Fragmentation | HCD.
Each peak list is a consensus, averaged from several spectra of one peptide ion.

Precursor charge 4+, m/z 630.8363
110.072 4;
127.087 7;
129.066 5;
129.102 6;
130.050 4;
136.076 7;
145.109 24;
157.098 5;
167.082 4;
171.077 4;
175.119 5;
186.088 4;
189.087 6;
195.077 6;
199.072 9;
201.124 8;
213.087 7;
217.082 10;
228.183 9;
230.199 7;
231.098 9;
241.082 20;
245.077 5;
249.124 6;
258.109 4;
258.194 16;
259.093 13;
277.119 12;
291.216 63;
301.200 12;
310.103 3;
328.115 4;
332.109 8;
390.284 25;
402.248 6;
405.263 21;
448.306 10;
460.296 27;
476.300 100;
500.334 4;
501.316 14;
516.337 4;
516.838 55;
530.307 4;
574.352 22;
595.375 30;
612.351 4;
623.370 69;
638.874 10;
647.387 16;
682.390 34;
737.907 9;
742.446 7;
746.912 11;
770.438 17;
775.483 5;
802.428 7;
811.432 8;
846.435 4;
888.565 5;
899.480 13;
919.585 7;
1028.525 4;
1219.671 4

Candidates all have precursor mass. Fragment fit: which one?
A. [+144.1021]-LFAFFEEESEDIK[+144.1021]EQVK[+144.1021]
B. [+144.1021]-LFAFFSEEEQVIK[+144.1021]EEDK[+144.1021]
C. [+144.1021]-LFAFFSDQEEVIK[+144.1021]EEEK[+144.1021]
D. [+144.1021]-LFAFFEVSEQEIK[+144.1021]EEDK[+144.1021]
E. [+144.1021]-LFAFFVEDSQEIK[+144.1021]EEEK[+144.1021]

Answer: A
Count the b and y ions that match: 18 for A, 7 for B, 6 for C, 8 for D and 6 for E.

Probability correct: 0.99
Explained peaks: [(145.109, "tag ion"), (189.087, "ES-CO internal"), (199.072, "ES-H2O internal"), (217.082, "ES internal"), (230.199, "a1+"), (231.098, "EE-CO internal"), (241.082, "EE-H2O internal"), (245.077, "ED internal"), (249.124, "FE-CO internal"), (258.109, "EQ internal"), (258.194, "b1+"), (259.093, "EE internal"), (277.119, "FE internal"), (291.216, "y1+"), (332.109, "SED internal"), (390.284, "y2+"), (402.248, "K[+144.1021]E internal"), (405.263, "b2+"), (448.306, "a3+"), (460.296, "y5++"), (476.300, "b3+"), (500.334, "y3-H2O+"), (501.316, "y3-NH3+"), (516.838, "y6++"), (530.307, "K[+144.1021]EQ internal"), (574.352, "y7++"), (595.375, "a4+"), (623.370, "b4+"), (638.874, "y8++"), (647.387, "y4+"), (682.390, "y9++"), (737.907, "y10-H2O++"), (742.446, "a5+"), (746.912, "y10++"), (770.438, "b5+"), (802.428, "y11-H2O++"), (811.432, "y11++"), (899.480, "b6+"), (919.585, "y5+"), (1028.525, "b7+")]